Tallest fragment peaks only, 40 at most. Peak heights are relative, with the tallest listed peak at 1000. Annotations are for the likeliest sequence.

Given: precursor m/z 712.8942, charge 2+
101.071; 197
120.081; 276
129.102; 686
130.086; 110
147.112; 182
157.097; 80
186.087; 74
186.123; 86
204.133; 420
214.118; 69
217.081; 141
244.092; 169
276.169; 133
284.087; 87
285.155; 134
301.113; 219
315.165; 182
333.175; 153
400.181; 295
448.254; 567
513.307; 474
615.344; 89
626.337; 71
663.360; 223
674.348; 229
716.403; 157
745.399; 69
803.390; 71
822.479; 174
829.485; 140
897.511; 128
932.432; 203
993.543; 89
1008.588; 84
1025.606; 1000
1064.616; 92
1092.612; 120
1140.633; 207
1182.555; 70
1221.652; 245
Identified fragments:
147.112,y1 +K
204.133,y2 +G
333.175,y3 +E
716.403,y6 +RQV
829.485,y7 +L
1025.606,y9 +PV
513.307,y9^2
1140.633,y10 +D
663.360,y12^2 +GQ
157.097,b2 +VG
285.155,b3 +Q
400.181,b4 +D
993.543,b9
1092.612,b10 +V
1221.652,b11 +E
130.086,y1-NH3
186.123,y2-H2O
315.165,y3-H2O
1008.588,y9-NH3
626.337,y11-NH3^2
129.102,a2
1064.616,a10
186.087,int(GQ)
244.092,int(QD)
301.113,int(GQD)
101.071,imm Q
Top hit: VGQDPVLRQVEGK
Confidence: near certain
Precursor mass error: -3.1 ppm
Bond coverage: 10 of 12
Source protein: Single-stranded DNA-binding protein, mitochondrial (SSBP1, Q04837)
Observed mass: 1423.774 Da
Residues whose order the peaks leave open: P5-V6, R8-Q9

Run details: The sample originates from Homo sapiens. Experimental condition: strain: HEK293; material: cells; extract: total proteome; method: SILAC labelling; fraction: 06. Digest: trypsin. Dissociation method: HCD.